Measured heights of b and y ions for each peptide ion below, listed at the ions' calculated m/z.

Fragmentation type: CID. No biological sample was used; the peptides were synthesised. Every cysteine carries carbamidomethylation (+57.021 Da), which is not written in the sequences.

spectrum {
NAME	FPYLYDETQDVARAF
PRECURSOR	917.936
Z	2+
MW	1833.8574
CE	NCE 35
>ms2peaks
- mz 393.224; int 130; label y3
- mz 408.192; int 150; label b3
- mz 464.262; int 240; label y4
- mz 521.276; int 160; label b4
- mz 563.330; int 310; label y5
- mz 657.802; int 40; label y11 2+
- mz 678.357; int 270; label y6
- mz 684.339; int 140; label b5
- mz 714.344; int 10; label y12 2+
- mz 795.875; int 40; label y13 2+
- mz 799.366; int 789; label b6
- mz 806.416; int 210; label y7
- mz 835.396; int 559; label b14 2+
- mz 844.402; int 380; label y14 2+
- mz 907.463; int 220; label y8
- mz 928.409; int 50; label b7
- mz 1029.456; int 40; label b8
- mz 1036.506; int 470; label y9
- mz 1151.533; int 829; label y10
- mz 1157.515; int 70; label b9
- mz 1272.542; int 250; label b10
- mz 1314.596; int 999; label y11
- mz 1371.610; int 100; label b11
- mz 1427.680; int 360; label y12
- mz 1442.647; int 70; label b12
- mz 1590.743; int 200; label y13
}

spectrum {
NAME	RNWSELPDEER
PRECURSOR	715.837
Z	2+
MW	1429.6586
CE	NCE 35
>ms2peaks
- mz 271.151; int 25; label b2
- mz 304.162; int 407; label y2
- mz 337.156; int 25; label b5 2+
- mz 433.204; int 506; label y3
- mz 442.225; int 12; label b7 2+
- mz 457.231; int 37; label b3
- mz 499.738; int 12; label b8 2+
- mz 544.263; int 49; label b4
- mz 548.231; int 25; label y4
- mz 628.781; int 148; label b10 2+
- mz 637.786; int 49; label y10 2+
- mz 645.284; int 197; label y5
- mz 673.305; int 456; label b5
- mz 758.368; int 321; label y6
- mz 786.389; int 296; label b6
- mz 883.442; int 12; label b7
- mz 887.411; int 49; label y7
- mz 974.443; int 49; label y8
- mz 998.469; int 999; label b8
- mz 1127.512; int 481; label b9
- mz 1160.522; int 86; label y9
- mz 1256.554; int 222; label b10
- mz 1274.565; int 160; label y10
}

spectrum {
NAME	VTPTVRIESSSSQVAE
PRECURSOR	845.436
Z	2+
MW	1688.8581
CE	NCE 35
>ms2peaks
- mz 318.166; int 40; label y3
- mz 399.224; int 20; label b4
- mz 446.225; int 20; label y4
- mz 498.292; int 20; label b5
- mz 533.257; int 30; label y5
- mz 620.289; int 40; label y6
- mz 622.828; int 50; label b12 2+
- mz 654.393; int 80; label b6
- mz 686.857; int 330; label b13 2+
- mz 696.852; int 70; label y13 2+
- mz 707.321; int 60; label y7
- mz 736.391; int 999; label b14 2+
- mz 745.378; int 549; label y14 2+
- mz 767.477; int 80; label b7
- mz 771.910; int 769; label b15 2+
- mz 794.353; int 150; label y8
- mz 795.902; int 30; label y15 2+
- mz 896.520; int 300; label b8
- mz 923.395; int 40; label y9
- mz 983.552; int 120; label b9
- mz 1036.479; int 40; label y10
- mz 1070.584; int 130; label b10
- mz 1157.616; int 90; label b11
- mz 1192.580; int 60; label y11
- mz 1244.648; int 60; label b12
- mz 1291.649; int 20; label y12
- mz 1372.707; int 150; label b13
- mz 1471.775; int 50; label b14
- mz 1489.749; int 40; label y14
}

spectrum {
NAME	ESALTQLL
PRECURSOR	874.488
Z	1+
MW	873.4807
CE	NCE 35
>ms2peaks
- mz 288.119; int 11; label b3
- mz 373.245; int 55; label y3
- mz 401.203; int 11; label b4
- mz 474.292; int 111; label y4
- mz 502.251; int 44; label b5
- mz 587.376; int 44; label y5
- mz 630.309; int 311; label b6
- mz 658.413; int 55; label y6
- mz 743.393; int 999; label b7
}

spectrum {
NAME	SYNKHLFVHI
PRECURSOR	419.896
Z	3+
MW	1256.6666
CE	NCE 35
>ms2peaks
- mz 132.102; int 70; label y1
- mz 251.103; int 120; label b2
- mz 269.161; int 100; label y2
- mz 314.694; int 180; label y5 2+
- mz 315.653; int 130; label b5 2+
- mz 365.146; int 20; label b3
- mz 368.229; int 140; label y3
- mz 372.195; int 140; label b6 2+
- mz 383.224; int 100; label y6 2+
- mz 445.730; int 40; label b7 2+
- mz 447.271; int 30; label y7 2+
- mz 493.241; int 60; label b4
- mz 495.264; int 250; label b8 2+
- mz 504.293; int 460; label y8 2+
- mz 515.298; int 350; label y4
- mz 563.793; int 999; label b9 2+
- mz 585.825; int 130; label y9 2+
- mz 628.382; int 160; label y5
- mz 630.299; int 80; label b5
- mz 743.383; int 10; label b6
- mz 765.441; int 70; label y6
- mz 989.520; int 10; label b8
}

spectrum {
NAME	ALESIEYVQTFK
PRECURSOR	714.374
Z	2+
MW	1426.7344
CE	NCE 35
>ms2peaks
- mz 294.181; int 50; label y2
- mz 314.171; int 50; label b3
- mz 395.229; int 240; label y3
- mz 401.203; int 50; label b4
- mz 514.287; int 170; label b5
- mz 523.287; int 450; label y4
- mz 622.356; int 450; label y5
- mz 643.330; int 150; label b6
- mz 678.856; int 10; label y11 2+
- mz 785.419; int 440; label y6
- mz 806.393; int 120; label b7
- mz 905.461; int 250; label b8
- mz 914.462; int 999; label y7
- mz 1027.546; int 120; label y8
- mz 1033.520; int 180; label b9
- mz 1114.578; int 210; label y9
- mz 1134.568; int 70; label b10
- mz 1243.620; int 100; label y10
- mz 1281.636; int 60; label b11
}

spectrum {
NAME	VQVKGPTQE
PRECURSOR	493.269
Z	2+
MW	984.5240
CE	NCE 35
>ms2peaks
- mz 148.060; int 20; label y1
- mz 228.134; int 559; label b2
- mz 276.119; int 50; label y2
- mz 327.203; int 210; label b3
- mz 355.713; int 10; label b7 2+
- mz 419.743; int 190; label b8 2+
- mz 443.735; int 110; label y8 2+
- mz 455.298; int 60; label b4
- mz 474.219; int 30; label y4
- mz 512.319; int 30; label b5
- mz 531.241; int 190; label y5
- mz 659.336; int 340; label y6
- mz 710.420; int 120; label b7
- mz 758.404; int 999; label y7
- mz 838.478; int 110; label b8
}

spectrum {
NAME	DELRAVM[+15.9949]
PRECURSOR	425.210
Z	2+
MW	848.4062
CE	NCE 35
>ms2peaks
- mz 166.053; int 500; label y1
- mz 245.077; int 509; label b2
- mz 265.122; int 130; label y2
- mz 303.176; int 20; label y5 2+
- mz 336.159; int 90; label y3
- mz 342.687; int 30; label b6 2+
- mz 358.161; int 100; label b3
- mz 367.697; int 20; label y6 2+
- mz 492.260; int 350; label y4
- mz 514.262; int 120; label b4
- mz 585.299; int 150; label b5
- mz 605.344; int 869; label y5
- mz 684.367; int 999; label b6
}